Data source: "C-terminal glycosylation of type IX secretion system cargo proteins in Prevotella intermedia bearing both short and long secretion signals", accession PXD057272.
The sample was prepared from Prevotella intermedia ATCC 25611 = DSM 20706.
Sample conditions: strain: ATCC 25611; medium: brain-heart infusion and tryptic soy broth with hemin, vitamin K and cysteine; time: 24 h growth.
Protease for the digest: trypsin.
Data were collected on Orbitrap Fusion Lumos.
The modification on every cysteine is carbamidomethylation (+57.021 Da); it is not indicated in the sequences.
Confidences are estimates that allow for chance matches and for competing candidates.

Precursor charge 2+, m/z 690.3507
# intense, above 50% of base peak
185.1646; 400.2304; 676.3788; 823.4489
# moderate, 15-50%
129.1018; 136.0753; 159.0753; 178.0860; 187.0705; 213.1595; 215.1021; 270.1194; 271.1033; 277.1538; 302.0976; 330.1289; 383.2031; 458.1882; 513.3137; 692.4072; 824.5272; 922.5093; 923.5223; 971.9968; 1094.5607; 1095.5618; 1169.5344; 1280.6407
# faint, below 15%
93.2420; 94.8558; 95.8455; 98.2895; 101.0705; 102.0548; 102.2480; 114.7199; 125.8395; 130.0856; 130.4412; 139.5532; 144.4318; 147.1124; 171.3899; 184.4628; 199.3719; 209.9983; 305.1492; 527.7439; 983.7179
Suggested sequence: VGEGDVFYLPAGR
Est. probability: 99%
Lower-ranked matches: none
Monoisotopic mass: 1378.6881 Da
Error: -0.9 ppm
Intensity explained: 43%
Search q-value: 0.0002
Residues the ladder does not order: G2-E3, G4-D5, P10-R13
Assigned peaks:
mz,ion
102.0548,E immonium
129.1018,a2
136.0753,Y immonium
302.0976,internal-EGD
383.2031,y4-NH3
400.2304,y4
458.1882,b5
513.3137,y5
676.3788,y6
823.4489,y7
922.5093,y8
1094.5607,y10
1280.6407,y12